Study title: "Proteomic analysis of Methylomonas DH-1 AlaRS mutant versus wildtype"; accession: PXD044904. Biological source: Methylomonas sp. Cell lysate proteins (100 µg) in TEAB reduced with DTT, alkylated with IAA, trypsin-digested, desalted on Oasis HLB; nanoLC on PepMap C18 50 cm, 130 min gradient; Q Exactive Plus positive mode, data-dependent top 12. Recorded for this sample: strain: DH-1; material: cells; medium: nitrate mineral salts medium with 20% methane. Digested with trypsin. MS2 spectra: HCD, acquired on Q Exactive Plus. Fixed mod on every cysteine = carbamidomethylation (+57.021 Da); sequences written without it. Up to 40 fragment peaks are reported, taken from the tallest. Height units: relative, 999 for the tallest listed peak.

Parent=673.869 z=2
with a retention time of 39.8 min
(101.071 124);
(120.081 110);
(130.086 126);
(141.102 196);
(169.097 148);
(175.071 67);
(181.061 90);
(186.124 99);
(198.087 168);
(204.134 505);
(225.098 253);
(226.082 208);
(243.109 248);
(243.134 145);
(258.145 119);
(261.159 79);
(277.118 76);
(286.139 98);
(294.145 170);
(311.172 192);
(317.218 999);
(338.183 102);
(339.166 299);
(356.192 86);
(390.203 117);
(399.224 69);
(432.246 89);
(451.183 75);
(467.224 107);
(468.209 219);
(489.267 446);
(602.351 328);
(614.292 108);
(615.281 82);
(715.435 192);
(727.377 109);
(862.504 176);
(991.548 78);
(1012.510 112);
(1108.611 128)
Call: unidentified